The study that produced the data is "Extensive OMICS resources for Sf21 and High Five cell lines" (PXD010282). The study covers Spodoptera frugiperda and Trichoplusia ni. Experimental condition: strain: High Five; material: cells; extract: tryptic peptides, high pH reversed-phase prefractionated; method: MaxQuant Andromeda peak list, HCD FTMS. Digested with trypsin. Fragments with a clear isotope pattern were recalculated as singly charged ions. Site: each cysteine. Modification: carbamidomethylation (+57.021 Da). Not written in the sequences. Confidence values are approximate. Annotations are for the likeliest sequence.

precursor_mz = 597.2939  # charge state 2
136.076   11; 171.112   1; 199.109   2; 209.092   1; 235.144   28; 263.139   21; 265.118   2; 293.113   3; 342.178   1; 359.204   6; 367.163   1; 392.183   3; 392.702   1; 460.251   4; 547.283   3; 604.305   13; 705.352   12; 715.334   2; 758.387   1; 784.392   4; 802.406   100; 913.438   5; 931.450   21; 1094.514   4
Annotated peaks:
m/z 359.204: y3+
m/z 460.251: y4+
m/z 547.283: y5+
m/z 604.305: y6+
m/z 705.352: y7+
m/z 802.406: y8+
m/z 931.450: y9+
m/z 1094.514: y10+
m/z 263.139: b2+
m/z 392.183: b3+
m/z 342.178: y3-NH3+
m/z 784.392: y8-H2O+
m/z 392.702: y8-H2O++
m/z 913.438: y9-H2O+
m/z 235.144: a2+
m/z 171.112: internal PT-CO
m/z 199.109: internal PT
m/z 265.118: internal YE-CO
m/z 293.113: internal YE
m/z 136.076: Imm-Y
Call: VYEPTGSTPSR
Reliability: secure, 99%
Close rivals: none in contention
Mods: none | Order taken from the database: P9-R11